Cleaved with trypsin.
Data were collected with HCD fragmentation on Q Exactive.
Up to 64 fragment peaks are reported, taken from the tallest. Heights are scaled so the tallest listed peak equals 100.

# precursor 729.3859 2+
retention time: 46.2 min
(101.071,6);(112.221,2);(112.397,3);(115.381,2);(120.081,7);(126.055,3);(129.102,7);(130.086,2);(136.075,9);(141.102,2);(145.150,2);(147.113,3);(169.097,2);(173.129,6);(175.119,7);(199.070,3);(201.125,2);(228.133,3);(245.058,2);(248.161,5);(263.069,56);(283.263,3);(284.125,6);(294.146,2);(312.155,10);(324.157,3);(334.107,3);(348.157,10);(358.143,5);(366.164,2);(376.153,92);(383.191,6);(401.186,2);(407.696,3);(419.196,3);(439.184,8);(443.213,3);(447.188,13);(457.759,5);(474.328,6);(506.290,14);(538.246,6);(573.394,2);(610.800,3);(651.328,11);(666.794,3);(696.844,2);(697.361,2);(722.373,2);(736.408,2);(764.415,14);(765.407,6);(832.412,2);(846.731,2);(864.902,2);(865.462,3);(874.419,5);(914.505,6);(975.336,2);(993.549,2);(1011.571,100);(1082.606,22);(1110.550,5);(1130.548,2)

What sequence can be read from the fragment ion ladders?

The 2+ precursor ion, m/z 729.3859, has neutral mass 1456.757 Da.

y ions in order from the C-terminus, measured from water plus a proton (19.018):
y1 147.113: +128.095 = K
y2 248.161: +101.048 = T
y4 474.328: +226.167 = perhaps L/I + L/I
y5 573.394: +99.066 = V
y 914.505: +341.111 = a gap that this step does not resolve
y 1011.571: +97.066 = P
y 1082.606: +71.035 = A
Gap between the last y ion and the whole peptide (MH+): 375.16 = a gap that this step does not resolve

With a proton (1.007) as the starting point, the b ladder from the N-terminus reads:
b2 263.069: +262.062 = a gap that could be D + M(+15.99), or M + M
b3 376.153: +113.084 = L/I
b4 447.188: +71.035 = A

That gives <262.062>LAP<341.111>V<226.167>TK; these steps do not settle the rest. Each L may be isoleucine.

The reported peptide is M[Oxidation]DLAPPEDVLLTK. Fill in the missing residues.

262.062 = M[Oxidation]D (calculated 262.062)
341.111 = PED (calculated 341.122)
226.167 = LL (calculated 226.168)
Calculated mass 1456.748 Da; observed 1456.757 Da.

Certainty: confident
Peaks accounted for: 1011.571 (y9); 376.153 (b3); 263.069 (b2); 1082.606 (y10); 506.290 (y9++); 447.188 (b4); 312.155 (b3-CH4SO); 348.157 (a3); 439.184 (PPED internal); 129.102 (y1-H2O); 914.505 (y8); 538.246 (PPEDV internal); 474.328 (y4); 383.191 (b4-CH4SO); 248.161 (y2); 358.143 (b3-H2O); 457.759 (y8++); 199.070 (b2-CH4SO); 324.157 (PPE internal); 419.196 (a4); 147.113 (y1); 993.549 (y9-H2O); 141.102 (AP-CO internal); 573.394 (y5); 245.058 (b2-H2O); 130.086 (y1-NH3); 169.097 (AP internal)